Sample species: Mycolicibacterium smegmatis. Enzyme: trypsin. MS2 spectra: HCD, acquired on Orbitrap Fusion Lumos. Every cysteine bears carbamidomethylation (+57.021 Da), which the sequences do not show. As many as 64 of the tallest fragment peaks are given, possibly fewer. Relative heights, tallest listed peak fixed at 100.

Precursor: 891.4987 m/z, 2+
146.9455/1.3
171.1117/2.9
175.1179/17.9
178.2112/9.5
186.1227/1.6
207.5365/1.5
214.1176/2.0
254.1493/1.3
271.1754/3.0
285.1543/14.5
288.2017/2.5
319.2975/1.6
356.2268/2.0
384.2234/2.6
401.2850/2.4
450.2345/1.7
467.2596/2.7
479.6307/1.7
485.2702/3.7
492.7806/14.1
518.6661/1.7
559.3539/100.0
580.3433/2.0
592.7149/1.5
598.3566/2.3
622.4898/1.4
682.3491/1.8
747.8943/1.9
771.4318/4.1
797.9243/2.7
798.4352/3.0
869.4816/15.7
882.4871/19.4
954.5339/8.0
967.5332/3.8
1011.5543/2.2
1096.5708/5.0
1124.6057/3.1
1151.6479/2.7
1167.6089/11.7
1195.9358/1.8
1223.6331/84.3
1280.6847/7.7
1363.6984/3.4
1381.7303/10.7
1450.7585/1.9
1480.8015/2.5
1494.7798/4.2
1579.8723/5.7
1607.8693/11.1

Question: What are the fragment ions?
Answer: y5 559.35, b12 1223.63, parent-H2O++ 882.49, y1 175.12, b3 285.15, y9++ 492.78, y11-NH3 1167.61, b16 1607.87, b9 954.53, a16 1579.87, y10-NH3 1096.57, b15 1494.78, y7 771.43, y9-NH3 967.53, b5 485.27, b14-H2O 1363.70, y2-NH3 271.18, b8 798.44, b2 171.11, y15-NH3++ 797.92, b5-H2O 467.26, b4 384.22, y2 288.20, y14-NH3 1480.80, y3 401.29, b6 598.36, b10 1011.55, b6-H2O 580.34, internal NV 214.12, a4 356.23, b15++ 747.89, b14-H2O++ 682.35, internal NV-CO 186.12

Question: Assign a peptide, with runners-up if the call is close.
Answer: GINVTLAERGPDGTLIR (confidence 99%)